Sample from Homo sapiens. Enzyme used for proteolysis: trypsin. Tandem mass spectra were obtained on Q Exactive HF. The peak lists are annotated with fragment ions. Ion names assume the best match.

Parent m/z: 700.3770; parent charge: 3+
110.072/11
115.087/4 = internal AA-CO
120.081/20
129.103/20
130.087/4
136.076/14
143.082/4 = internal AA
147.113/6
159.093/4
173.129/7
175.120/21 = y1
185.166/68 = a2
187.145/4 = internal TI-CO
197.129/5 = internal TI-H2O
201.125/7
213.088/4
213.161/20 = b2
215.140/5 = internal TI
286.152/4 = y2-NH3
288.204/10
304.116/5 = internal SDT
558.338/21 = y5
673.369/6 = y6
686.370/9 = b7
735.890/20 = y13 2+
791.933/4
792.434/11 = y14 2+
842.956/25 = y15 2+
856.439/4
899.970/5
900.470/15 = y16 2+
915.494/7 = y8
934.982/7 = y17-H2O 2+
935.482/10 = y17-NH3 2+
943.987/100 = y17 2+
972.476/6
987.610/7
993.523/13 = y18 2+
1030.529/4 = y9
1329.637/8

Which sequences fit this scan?
LVSDTIGQRVDEIDAAIQR
Assignment confidence: secure, 99%
Alternatives: none

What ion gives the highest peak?
The peak at m/z 943.987 comes from y17 2+, that is, the last 17 residues (SDTIGQRVDEIDAAIQR), charge 2+.

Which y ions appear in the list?
y1, y5, y6, y8, y9, y13, y14, y15, y16, y17 and y18.

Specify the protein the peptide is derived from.
Microtubule-actin cross-linking factor 1, isoforms 6/7 (MACF1, O94854), residues 1781 to 1799.

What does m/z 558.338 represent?
The peak at m/z 558.338 comes from y5, that is, the last 5 residues (AAIQR), charge 1+.